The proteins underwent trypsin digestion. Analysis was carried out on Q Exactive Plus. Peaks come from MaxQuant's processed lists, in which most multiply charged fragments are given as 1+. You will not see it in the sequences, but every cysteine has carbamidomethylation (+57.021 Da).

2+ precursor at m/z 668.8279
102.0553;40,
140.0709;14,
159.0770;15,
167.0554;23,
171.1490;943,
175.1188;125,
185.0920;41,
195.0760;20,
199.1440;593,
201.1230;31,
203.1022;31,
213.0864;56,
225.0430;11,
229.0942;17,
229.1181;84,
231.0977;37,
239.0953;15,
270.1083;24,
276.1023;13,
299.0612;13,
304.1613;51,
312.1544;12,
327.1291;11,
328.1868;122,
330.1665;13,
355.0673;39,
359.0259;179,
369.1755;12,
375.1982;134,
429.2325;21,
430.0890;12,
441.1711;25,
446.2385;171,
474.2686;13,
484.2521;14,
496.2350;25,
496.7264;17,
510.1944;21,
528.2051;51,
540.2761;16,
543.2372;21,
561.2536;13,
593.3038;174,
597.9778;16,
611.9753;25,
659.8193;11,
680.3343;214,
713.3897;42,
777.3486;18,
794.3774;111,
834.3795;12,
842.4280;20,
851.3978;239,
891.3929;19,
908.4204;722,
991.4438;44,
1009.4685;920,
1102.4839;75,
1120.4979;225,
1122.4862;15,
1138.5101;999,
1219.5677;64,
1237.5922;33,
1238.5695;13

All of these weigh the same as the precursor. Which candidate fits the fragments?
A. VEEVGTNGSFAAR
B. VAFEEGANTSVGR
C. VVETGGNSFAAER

Final answer: C, VVETGGNSFAAER. Matched b and y ions stand at 3 for A, 2 for B and 14 for C.

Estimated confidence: firm, 99%
Annotated peaks: y1 = 175.12; y2 = 304.16; y3 = 375.20; y4 = 446.24; y5 = 593.30; y6 = 680.33; y7 = 794.38; y8 = 851.40; y9 = 908.42; y10 = 1009.47; y11 = 1138.51; b2 = 199.14; b3 = 328.19; b4 = 429.23; y7-NH3 = 777.35; y8-NH3 = 834.38; y9-NH3 = 891.39; y10-H2O 2+ = 496.24; y10-NH3 2+ = 496.73; y11-H2O = 1120.50; y12-H2O = 1219.57; a2 = 171.15; precursor-H2O 2+ = 659.82; internal TG = 159.08; internal VE-CO = 201.12; internal ET-CO = 203.10; internal ET-H2O = 213.09; internal GGN = 229.09; internal VE = 229.12; internal ET = 231.10; internal VET-H2O = 312.15; internal VET = 330.17; imm. E = 102.06